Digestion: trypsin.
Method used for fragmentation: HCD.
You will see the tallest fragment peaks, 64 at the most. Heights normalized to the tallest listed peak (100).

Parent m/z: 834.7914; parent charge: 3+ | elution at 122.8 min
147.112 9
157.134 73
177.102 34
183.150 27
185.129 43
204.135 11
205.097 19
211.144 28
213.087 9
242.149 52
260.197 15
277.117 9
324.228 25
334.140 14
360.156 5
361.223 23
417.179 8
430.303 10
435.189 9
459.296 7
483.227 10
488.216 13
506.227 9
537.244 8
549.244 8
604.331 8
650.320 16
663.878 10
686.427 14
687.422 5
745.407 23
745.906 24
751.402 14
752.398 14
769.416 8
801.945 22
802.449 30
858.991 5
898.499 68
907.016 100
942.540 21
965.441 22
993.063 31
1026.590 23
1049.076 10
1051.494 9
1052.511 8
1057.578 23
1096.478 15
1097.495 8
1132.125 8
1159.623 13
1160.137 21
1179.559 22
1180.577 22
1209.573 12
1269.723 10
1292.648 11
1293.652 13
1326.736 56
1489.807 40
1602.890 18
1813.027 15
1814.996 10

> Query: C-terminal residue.
Lysine [K].

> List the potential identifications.
1. ALGFETAPILYGGSVKPDNAAGLIK [0.99]

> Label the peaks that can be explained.
147.112 y(1)+
260.197 y(2)+
430.303 y(4)+
686.427 y(7)+
898.499 y(9)+
1026.590 y(10)+
1269.723 y(13)+
1326.736 y(14)+
663.878 y(14)++
1489.807 y(15)+
745.407 y(15)++
1602.890 y(16)+
801.945 y(16)++
1813.027 y(18)+
907.016 y(18)++
942.540 y(19)++
993.063 y(20)++
1057.578 y(21)++
1159.623 y(23)++
185.129 b(2)+
242.149 b(3)+
1049.076 y(21)-NH3++
157.134 a(2)+
177.102 internal GF-CO
183.150 internal PI-CO
205.097 internal GF
211.144 internal PI
213.087 internal PD
277.117 internal FE
324.228 internal PIL
334.140 internal GFE
435.189 internal GFET
745.906 y(15)++ M+1
802.449 y(16)++ M+1

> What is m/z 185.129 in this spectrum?
m/z 185.129 corresponds to b(2)+, i.e. the first 2 residues (AL), charge 1+.

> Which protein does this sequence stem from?
Triosephosphate isomerase (tpiA, Q6MP18, Bdellovibrio bacteriovorus), residues 192 to 216.